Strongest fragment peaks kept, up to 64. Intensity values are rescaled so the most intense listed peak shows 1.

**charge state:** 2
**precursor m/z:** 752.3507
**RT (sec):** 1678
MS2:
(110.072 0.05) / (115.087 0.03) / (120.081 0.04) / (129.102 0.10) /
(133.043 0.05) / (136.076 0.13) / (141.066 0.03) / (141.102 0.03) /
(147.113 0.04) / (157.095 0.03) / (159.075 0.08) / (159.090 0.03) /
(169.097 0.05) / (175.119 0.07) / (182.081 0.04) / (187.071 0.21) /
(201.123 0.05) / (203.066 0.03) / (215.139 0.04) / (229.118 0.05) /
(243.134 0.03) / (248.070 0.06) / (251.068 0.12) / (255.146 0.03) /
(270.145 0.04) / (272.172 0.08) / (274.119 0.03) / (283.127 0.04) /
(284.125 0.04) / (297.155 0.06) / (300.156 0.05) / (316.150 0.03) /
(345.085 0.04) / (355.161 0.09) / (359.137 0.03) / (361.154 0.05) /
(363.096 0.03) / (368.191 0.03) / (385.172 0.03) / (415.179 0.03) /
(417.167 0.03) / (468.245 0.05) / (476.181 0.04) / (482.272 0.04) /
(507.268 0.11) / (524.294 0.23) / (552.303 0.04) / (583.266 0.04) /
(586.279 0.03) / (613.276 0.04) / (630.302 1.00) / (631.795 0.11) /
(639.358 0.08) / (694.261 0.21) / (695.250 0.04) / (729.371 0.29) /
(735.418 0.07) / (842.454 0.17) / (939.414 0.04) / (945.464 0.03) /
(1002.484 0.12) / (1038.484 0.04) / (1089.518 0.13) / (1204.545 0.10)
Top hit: GELDSC(+57.02)IVPC(+57.02)TPR, 99%
Formula: C61H102N18O22S2; Monoisotopic mass: 1502.6857 Da; Backbone bonds with an ion: 9 of 12; Observed mass: 1502.687 Da; Residues whose order the peaks leave open: G1-E2, P9-T11
Fragment annotation:
* 630.302 = y5
* 729.371 = y6
* 187.071 = b2
* 842.454 = y7
* 1089.518 = y9
* 1002.484 = y8
* 1204.545 = y10
* 159.075 = a2
* 272.172 = y2
* 175.119 = y1
* 248.070 = int. SC(+57.02)
* 300.156 = b3
* 361.154 = int. SC(+57.02)I
* 229.118 = int. LD
* 201.123 = int. LD-CO
* 133.043 = C(cam) immonium
* 613.276 = y5-NH3
* 215.139 = int. EL-CO
* 476.181 = int. LDSC(+57.02)
* 345.085 = int. DSC(+57.02)-H2O
* 363.096 = int. DSC(+57.02)
* 415.179 = b4
* 243.134 = int. EL
* 359.137 = int. PC(+57.02)T
* 316.150 = int. LDS
* 203.066 = int. DS
* 255.146 = y2-NH3
* 274.119 = int. C(+57.02)I

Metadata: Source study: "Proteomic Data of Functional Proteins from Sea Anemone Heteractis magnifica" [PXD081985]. Sample conditions: organism: Heteractis magnifica; material: tentacle tissue. Digest: trypsin. Instrument = Q Exactive; fragmentation = HCD.